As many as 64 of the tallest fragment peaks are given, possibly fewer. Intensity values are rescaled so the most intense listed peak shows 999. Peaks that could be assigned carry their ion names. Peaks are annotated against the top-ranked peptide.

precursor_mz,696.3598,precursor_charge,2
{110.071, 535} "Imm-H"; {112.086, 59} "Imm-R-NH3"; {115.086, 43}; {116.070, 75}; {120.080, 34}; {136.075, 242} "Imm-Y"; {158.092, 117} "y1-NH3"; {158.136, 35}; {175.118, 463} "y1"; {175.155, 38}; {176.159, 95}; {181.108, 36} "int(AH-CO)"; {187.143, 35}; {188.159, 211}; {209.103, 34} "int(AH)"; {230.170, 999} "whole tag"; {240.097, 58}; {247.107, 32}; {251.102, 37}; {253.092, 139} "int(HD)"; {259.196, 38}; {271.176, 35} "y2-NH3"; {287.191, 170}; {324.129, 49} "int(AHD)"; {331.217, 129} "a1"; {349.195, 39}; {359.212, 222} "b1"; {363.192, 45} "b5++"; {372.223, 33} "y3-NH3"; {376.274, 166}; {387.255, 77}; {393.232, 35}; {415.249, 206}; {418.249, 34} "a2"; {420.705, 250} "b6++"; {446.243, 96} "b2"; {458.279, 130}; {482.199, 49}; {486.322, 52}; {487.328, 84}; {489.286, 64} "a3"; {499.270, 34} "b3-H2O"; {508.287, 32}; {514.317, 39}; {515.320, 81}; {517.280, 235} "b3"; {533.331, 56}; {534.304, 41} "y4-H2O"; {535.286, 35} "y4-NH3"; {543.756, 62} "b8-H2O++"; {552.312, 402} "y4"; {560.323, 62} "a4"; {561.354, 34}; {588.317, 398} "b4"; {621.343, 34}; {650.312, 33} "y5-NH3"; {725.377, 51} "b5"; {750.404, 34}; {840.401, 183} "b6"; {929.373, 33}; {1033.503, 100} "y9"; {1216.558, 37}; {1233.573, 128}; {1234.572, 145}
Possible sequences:
1. (+229.16)-ESAAHDYTLR (confident)
Mods: a TMT 6/10/11-plex tag on the N-terminus | Molecular formula: C57[13C]4H95N16[15N]O20 | Calculated monoisotopic mass: 1390.7044 Da | Mass error: +0.5 ppm | Bonds covered: 7 of 9 | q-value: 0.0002 | Protein match: Tyrosine-protein phosphatase non-receptor type 11 (PTPN11, Q06124) | Precursor neutral mass: 1390.705 Da | Stretches of unproven order: Y7-L9

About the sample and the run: This sample is of Homo sapiens origin. Conditions of this sample: strain: KKU-100; material: biliary tract cancer cells; extract: whole proteome. The peptides come from proteins digested with trypsin. Instrument used: Q Exactive.